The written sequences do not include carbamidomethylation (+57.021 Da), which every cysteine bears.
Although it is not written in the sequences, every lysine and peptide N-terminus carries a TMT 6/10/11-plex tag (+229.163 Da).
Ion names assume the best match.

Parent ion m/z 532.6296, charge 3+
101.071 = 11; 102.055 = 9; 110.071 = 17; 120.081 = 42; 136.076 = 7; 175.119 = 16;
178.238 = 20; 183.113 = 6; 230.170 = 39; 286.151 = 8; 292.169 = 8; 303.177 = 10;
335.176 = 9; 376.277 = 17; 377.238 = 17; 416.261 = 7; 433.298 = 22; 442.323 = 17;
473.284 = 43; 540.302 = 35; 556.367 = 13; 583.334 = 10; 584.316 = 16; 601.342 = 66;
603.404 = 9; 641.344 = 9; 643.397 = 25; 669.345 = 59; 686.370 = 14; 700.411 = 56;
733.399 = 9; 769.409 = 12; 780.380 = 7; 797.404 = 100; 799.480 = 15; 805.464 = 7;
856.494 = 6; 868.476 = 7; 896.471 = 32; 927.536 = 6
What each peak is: 175.119: y1; 303.177: y2; 416.261: y3; 473.284: y4; 601.342: y5; 700.411: y6; 799.480: y7; 927.536: y8; 377.238: b1; 540.302: b2; 669.345: b3; 797.404: b4; 896.471: b5; 286.151: y2-NH3; 584.316: y5-NH3; 780.380: b4-NH3; 641.344: a3; 769.409: a4; 868.476: a5; 101.071: imm(Q); 102.055: imm(E); 120.081: imm(F); 136.076: imm(Y); 230.170: cleaved tag
Leading candidate: FYEQVVQGIQR (99%)
Modifications: only the fixed ones; Precursor error: -0.0 ppm; Intensity explained: 75%; Taxon: Felis catus

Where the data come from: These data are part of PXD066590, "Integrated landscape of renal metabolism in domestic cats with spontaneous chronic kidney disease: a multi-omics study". This one is from Felis catus. The sample: material: kidney medulla. Enzymatic digestion was performed using trypsin. Mass spectrometer: Orbitrap Fusion Lumos.